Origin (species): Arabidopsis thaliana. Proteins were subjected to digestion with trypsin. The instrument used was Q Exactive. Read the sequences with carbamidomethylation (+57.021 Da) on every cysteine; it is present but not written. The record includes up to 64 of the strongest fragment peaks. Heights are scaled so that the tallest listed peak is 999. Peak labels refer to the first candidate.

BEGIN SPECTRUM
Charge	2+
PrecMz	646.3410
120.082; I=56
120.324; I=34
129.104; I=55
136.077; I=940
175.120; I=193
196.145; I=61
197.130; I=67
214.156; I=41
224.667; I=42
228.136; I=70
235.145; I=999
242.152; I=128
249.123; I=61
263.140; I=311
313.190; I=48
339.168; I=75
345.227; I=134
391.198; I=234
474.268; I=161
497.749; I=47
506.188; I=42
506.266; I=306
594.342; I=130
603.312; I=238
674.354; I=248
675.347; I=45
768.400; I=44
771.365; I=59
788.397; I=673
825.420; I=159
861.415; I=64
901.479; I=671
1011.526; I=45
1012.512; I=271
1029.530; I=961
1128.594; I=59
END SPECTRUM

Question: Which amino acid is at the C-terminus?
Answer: It is arginine (R).

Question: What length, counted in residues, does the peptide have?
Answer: Peptide length = 11 residues.

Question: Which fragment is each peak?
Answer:
ion	m/z
y1 +R	175.120
y3 +AV	345.227
y4 +E	474.268
y5 +E	603.312
y6 +A	674.354
y7 +N	788.397
y8 +L	901.479
y9 +Q	1029.530
y10 +V	1128.594
b2 +YV	263.140
b3 +Q	391.198
y7-NH3	771.365
y9-H2O	1011.526
y9-NH3	1012.512
y9-H2O++	506.266
a2	235.145
QL-CO internal	214.156
VQ internal	228.136
QL internal	242.152
imm Y	136.077

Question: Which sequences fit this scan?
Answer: YVQLNAEEAVR, probability 99%